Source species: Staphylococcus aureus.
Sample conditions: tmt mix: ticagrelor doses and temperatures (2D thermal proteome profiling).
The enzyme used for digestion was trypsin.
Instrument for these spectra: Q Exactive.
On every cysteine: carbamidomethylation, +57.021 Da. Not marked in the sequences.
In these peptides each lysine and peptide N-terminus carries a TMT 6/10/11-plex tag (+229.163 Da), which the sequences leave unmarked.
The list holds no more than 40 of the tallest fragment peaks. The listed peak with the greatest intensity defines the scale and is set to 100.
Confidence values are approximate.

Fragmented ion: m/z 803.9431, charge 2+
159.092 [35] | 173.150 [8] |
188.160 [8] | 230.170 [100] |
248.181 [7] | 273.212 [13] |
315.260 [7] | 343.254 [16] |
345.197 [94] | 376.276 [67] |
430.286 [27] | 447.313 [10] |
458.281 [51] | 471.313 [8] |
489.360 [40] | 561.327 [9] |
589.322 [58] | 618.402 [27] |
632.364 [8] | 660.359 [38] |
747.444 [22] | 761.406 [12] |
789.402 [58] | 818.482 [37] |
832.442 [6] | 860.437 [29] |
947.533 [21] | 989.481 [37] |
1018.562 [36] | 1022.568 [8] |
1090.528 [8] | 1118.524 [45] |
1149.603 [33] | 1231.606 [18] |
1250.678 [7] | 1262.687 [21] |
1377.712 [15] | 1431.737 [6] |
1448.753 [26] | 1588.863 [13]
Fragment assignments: 376.28: y1+, 489.36: y2+, 618.40: y3+, 747.44: y4+, 818.48: y5+, 947.53: y6+, 1018.56: y7+, 1149.60: y8+, 1262.69: y9+, 345.20: b1+, 458.28: b2+, 589.32: b3+, 660.36: b4+, 789.40: b5+, 860.44: b6+, 989.48: b7+, 1118.52: b8+, 1231.61: b9+, 430.29: a2+, 561.33: a3+, 632.36: a4+, 761.41: a5+, 832.44: a6+, 1090.53: a8+, 230.17: tag ion
What it could be:
- DIMAEAEELK (0.99)
Mods: only the fixed ones | Calculated monoisotopic mass: 1605.8690 Da | Precursor mass error: +1.7 ppm | Cleavages seen: 9 of 9 | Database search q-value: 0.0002 | Source protein: L-lactate dehydrogenase 1 (ldh1, P65255) | Organism: Staphylococcus aureus